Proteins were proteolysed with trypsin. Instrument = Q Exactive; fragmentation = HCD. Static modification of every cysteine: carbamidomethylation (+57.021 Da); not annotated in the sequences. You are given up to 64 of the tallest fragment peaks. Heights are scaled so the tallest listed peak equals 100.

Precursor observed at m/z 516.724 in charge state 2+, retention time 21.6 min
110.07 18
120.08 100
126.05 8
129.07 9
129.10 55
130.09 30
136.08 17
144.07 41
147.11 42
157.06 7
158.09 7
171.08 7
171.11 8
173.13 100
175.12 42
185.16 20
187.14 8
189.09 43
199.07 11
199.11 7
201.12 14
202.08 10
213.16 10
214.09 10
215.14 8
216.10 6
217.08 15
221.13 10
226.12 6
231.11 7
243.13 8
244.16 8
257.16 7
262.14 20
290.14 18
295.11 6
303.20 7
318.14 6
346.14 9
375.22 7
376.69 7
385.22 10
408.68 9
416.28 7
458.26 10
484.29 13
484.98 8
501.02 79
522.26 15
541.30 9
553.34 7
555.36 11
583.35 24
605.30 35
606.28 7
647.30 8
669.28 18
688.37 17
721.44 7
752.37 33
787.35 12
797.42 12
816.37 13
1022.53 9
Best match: DTFM(+15.99)M(+15.99)IDK
Confidence in the match: 0.99
Alternative assignments: none close
Modifications: oxidation on M4 and oxidation on M5; Calculated mass: 1031.4304 Da; Explained intensity: 41%; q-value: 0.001; Measured neutral mass: 1031.433 Da
Explained peaks:
110.07 18 none
120.08 100 Imm-F
126.05 8 none
129.07 9 none
129.10 55 y1-H2O+
130.09 30 y1-NH3+
136.08 17 none
144.07 41 none
147.11 42 y1+
157.06 7 none
158.09 7 none
171.08 7 none
171.11 8 none
173.13 100 none
175.12 42 none
185.16 20 none
187.14 8 none
189.09 43 a2+
199.07 11 b2-H2O+
199.11 7 none
201.12 14 none
202.08 10 none
213.16 10 none
214.09 10 none
215.14 8 none
216.10 6 none
217.08 15 b2+
221.13 10 none
226.12 6 none
231.11 7 none
243.13 8 none
244.16 8 none
257.16 7 none
262.14 20 y2+
290.14 18 none
295.11 6 none
303.20 7 none
318.14 6 none
346.14 9 b3-H2O+
375.22 7 y3+
376.69 7 y6-CH4SO++
385.22 10 none
408.68 9 y6++
416.28 7 none
458.26 10 y4-CH4SO+
484.29 13 none
484.98 8 none
501.02 79 none
522.26 15 y4+
541.30 9 none
553.34 7 none
555.36 11 none
583.35 24 none
605.30 35 y5-CH4SO+
606.28 7 none
647.30 8 none
669.28 18 y5+
688.37 17 none
721.44 7 none
752.37 33 y6-CH4SO+
787.35 12 none
797.42 12 none
816.37 13 y6+
1022.53 9 none